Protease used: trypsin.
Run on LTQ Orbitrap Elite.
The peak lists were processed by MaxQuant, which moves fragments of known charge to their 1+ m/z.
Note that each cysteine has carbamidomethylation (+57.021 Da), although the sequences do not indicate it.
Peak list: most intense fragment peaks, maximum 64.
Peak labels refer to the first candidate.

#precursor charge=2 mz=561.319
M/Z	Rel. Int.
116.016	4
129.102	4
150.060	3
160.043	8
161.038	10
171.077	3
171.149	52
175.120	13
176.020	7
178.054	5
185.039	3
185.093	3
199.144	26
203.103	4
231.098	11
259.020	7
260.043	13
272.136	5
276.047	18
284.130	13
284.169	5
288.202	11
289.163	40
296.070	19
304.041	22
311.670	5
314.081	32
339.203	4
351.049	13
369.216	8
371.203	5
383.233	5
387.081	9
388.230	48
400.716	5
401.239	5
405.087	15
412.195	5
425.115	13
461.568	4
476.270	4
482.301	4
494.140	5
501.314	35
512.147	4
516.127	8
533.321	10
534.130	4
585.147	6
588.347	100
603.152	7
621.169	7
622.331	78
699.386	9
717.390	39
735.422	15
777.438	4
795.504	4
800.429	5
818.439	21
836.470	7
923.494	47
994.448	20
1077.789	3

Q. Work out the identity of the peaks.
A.
* 171.15 = a2
* 199.14 = b2
* 311.67 = y5++
* 339.20 = internal-PIQ
* 369.22 = b4-H2O
* 401.24 = internal-VSTL
* 412.20 = y3
* 482.30 = b5-H2O
* 622.33 = y5
* 735.42 = y6
* 836.47 = y7
* 923.49 = y8

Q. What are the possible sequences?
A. VVSTLPIQHQ
Estimated probability: 99%
Runners-up: none close

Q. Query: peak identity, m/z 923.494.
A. Assignment for m/z 923.494: y8, i.e. the last 8 residues (STLPIQHQ), charge 1+.

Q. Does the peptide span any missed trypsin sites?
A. Missed cleavages: none.

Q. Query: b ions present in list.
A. b2.

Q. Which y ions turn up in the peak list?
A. y3, y5, y6, y7 and y8.